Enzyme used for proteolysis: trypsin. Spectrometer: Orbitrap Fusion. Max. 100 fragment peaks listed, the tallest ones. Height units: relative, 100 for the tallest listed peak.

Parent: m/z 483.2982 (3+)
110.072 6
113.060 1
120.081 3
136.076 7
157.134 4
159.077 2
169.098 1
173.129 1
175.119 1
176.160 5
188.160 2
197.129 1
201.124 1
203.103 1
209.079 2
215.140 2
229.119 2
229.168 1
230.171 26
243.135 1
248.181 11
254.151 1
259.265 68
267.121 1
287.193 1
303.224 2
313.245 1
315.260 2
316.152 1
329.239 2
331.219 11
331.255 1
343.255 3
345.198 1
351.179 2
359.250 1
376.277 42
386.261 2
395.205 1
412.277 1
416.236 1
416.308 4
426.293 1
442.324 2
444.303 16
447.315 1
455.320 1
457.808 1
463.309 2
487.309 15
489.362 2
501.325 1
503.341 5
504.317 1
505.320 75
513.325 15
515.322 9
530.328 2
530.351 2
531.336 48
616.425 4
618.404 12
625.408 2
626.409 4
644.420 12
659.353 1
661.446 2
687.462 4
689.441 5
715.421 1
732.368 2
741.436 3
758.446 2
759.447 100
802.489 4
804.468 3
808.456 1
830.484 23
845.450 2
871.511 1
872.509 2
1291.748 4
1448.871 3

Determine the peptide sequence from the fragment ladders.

For precursor m/z 483.2982 and charge 3+: neutral mass 1446.873 Da.

From a start of water plus a proton (19.018), the y ions read from the C-terminal end:
y1 376.277: +357.259 = K(+229.16)
y2 505.320: +129.043 = E
y3 618.404: +113.084 = L/I
y4 689.441: +71.037 = A
y5 804.468: +115.027 = D
Gap between the last y ion and the whole peptide (MH+): 643.41 = a gap, not read here

The b-ion series, read from the N-terminus, with a start of 1.007 (one proton):
b1 331.219: +330.212 = T with the terminal +229.16
b2 444.303: +113.084 = L/I
b3 531.336: +87.033 = S
b4 644.420: +113.084 = L/I
b5 759.447: +115.027 = D
b6 830.484: +71.037 = A
MH+ - H2O - last b ion: 599.39 = a gap, not read here

This spectrum was matched to (tmt)-TLSIDAIEK(tmt), which has a computed mass of 1446.870 Da. The mass differences alone cannot distinguish L from I.

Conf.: 0.99
What each peak is: 173.129 (internal-LS-CO), 201.124 (internal-LS), 215.140 (internal-IE-CO), 229.119 (internal-ID), 230.171 (tag ion), 243.135 (internal-IE), 303.224 (a(1)+), 316.152 (internal-SID), 331.219 (b(1)+), 359.250 (y(1)-NH3+), 376.277 (y(1)+), 416.308 (a(2)+), 426.293 (b(2)-H2O+), 444.303 (b(2)+), 487.309 (y(2)-H2O+), 503.341 (a(3)+), 505.320 (y(2)+), 513.325 (b(3)-H2O+), 531.336 (b(3)+), 616.425 (a(4)+), 618.404 (y(3)+), 626.409 (b(4)-H2O+), 644.420 (b(4)+), 689.441 (y(4)+), 741.436 (b(5)-H2O+), 759.447 (b(5)+), 802.489 (a(6)+), 804.468 (y(5)+), 830.484 (b(6)+)